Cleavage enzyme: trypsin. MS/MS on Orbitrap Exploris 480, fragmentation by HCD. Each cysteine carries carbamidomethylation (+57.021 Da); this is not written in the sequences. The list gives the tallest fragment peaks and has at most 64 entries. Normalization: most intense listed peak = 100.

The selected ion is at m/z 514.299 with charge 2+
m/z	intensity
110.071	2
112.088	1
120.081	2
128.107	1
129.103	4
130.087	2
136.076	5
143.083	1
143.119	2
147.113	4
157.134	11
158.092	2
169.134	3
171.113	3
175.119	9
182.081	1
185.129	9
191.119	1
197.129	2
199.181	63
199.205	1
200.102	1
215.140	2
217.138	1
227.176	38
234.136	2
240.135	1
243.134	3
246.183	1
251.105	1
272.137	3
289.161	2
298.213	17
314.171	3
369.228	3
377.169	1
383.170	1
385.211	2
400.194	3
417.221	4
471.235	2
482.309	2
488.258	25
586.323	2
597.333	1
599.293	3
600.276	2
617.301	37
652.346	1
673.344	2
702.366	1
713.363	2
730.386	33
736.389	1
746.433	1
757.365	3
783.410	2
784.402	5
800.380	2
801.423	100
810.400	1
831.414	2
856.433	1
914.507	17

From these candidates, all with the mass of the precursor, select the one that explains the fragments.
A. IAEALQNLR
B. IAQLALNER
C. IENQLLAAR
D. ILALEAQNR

Option D. The counts of b and y ions that match are 5 for A, 3 for B, 3 for C and 10 for D.

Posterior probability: 99%
Marked peaks:
m/z 801.42: y7+
m/z 199.18: a2+
m/z 227.18: b2+
m/z 617.30: y5+
m/z 730.39: y6+
m/z 488.26: y4+
m/z 914.51: y8+
m/z 298.21: b3+
m/z 157.13: internal LA-CO
m/z 175.12: y1+
m/z 185.13: internal LA
m/z 784.40: y7-NH3+
m/z 417.22: y3+
m/z 272.14: y2-NH3+
m/z 243.13: internal LE
m/z 599.29: y5-H2O+
m/z 314.17: internal ALE
m/z 400.19: y3-NH3+
m/z 471.24: y4-NH3+
m/z 713.36: y6-NH3+
m/z 783.41: y7-H2O+
m/z 600.28: y5-NH3+
m/z 158.09: y1-NH3+
m/z 289.16: y2+
m/z 215.14: internal LE-CO
m/z 385.21: internal ALEA
m/z 112.09: immonium R-NH3
m/z 200.10: internal AQ